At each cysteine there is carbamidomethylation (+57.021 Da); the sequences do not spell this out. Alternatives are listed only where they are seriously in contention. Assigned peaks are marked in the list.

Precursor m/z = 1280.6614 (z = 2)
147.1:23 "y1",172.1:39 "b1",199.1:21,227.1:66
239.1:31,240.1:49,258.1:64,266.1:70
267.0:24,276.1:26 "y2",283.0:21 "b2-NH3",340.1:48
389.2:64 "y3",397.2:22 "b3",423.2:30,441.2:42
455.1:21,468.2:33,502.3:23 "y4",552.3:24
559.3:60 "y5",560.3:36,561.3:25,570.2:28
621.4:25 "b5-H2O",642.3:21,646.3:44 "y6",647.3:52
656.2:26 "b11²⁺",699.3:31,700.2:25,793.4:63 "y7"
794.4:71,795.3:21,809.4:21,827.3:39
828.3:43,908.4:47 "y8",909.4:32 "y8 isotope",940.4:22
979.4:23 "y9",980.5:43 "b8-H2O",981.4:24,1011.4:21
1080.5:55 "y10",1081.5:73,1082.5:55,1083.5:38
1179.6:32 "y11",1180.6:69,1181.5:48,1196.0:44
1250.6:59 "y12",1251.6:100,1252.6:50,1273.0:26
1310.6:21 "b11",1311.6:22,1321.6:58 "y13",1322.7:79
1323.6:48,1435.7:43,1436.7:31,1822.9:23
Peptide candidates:
#1 [+43.0058]-QKPELTEEQLAAVTADFSGLLEK (confidence 35%)
Precursor neutral mass: 2559.308 Da

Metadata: Cleavage enzyme: trypsin. Fragmentation type: HCD. The fragment scans are low resolution (about ±0.5 m/z).